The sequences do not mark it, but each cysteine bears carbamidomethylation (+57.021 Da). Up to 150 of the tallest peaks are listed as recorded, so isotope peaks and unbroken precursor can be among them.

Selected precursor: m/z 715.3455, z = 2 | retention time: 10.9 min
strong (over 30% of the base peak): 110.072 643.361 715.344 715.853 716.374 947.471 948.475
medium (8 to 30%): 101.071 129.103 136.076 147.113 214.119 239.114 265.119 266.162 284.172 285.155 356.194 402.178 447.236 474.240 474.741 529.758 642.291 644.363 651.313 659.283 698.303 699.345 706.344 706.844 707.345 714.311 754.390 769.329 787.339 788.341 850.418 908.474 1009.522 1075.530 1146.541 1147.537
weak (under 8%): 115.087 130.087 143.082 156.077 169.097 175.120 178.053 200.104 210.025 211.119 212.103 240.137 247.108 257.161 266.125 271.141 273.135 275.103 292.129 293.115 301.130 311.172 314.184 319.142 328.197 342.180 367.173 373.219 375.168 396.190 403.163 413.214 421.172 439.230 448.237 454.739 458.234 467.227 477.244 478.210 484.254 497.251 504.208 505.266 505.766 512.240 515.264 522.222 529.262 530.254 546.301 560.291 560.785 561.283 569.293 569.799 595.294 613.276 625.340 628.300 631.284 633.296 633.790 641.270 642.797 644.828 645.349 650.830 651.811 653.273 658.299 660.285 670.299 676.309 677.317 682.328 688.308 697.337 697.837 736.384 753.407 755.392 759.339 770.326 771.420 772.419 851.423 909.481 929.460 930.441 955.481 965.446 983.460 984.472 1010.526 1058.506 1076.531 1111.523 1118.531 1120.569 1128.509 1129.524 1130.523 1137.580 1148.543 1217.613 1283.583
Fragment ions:
* 147.11 = y1
* 284.17 = y2
* 447.24 = y3
* 546.30 = y4
* 643.36 = y5
* 771.42 = y6
* 908.47 = y7
* 454.74 = y7^2
* 1009.52 = y8
* 505.27 = y8^2
* 1137.58 = y9
* 569.29 = y9^2
* 650.83 = y10^2
* 293.12 = b2
* 421.17 = b3
* 522.22 = b4
* 659.28 = b5
* 787.34 = b6
* 983.46 = b8
* 1283.58 = b10
* 642.29 = b10^2
* 129.10 = y1-H2O
* 130.09 = y1-NH3
* 266.16 = y2-H2O
* 754.39 = y6-NH3
* 1120.57 = y9-NH3
* 560.29 = y9-H2O^2
* 560.79 = y9-NH3^2
* 275.10 = b2-H2O
* 403.16 = b3-H2O
* 504.21 = b4-H2O
* 641.27 = b5-H2O
* 769.33 = b6-H2O
* 965.45 = b8-H2O
* 1128.51 = b9-H2O
* 633.30 = b10-H2O^2
* 633.79 = b10-NH3^2
* 265.12 = a2
* 631.28 = a5
* 759.34 = a6
* 706.34 = precursor-H2O^2
* 715.34 = precursor^2
* 211.12 = internal-TH-CO
* 239.11 = internal-TH
* 266.13 = internal-HQ
* 273.14 = internal-YH-CO
* 292.13 = internal-YQ
* 301.13 = internal-YH
* 367.17 = internal-QTH
* 497.25 = internal-PVYH
* 101.07 = Imm-Q
* 110.07 = Imm-H
* 136.08 = Imm-Y
* 448.24 = y3+i
* 505.77 = y8^2+i
* 561.28 = y9-NH3^2+i
* 569.80 = y9^2+i
* 642.80 = b10^2+i
* 644.36 = y5+i
* 660.29 = b5+i
* 706.84 = precursor-H2O^2+i
* 707.35 = precursor-H2O^2+2i
* 755.39 = y6-NH3+i
* 770.33 = b6-H2O+i
* 772.42 = y6+i
* 788.34 = b6+i
* 909.48 = y7+i
* 1010.53 = y8+i
Ranked matches:
1) EYQTHQPVYHK | 0.99
Mods: none | Theoretical neutral mass: 1428.6786 Da | Error: -1.5 ppm | Bonds covered: 10 of 10 | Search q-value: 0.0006 | Protein match: BAG family molecular chaperone regulator 3 (BAG3, O95817) | Observed mass: 1428.676 Da | Termini: one end was not made by the enzyme | Residues whose order the peaks leave open: none

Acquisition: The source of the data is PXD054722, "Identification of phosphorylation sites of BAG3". The origin of the sample is Homo sapiens. Conditions of this sample: strain: HEK293; material: cells; genotype: BAG3-FLAG + CaMKIIδ(D-S)-Myc overexpression; extract: anti-FLAG immunoprecipitate, BAG3 gel band, trypsin digest. Digestion protease: trypsin. How were the spectra acquired? On Q Exactive, using HCD.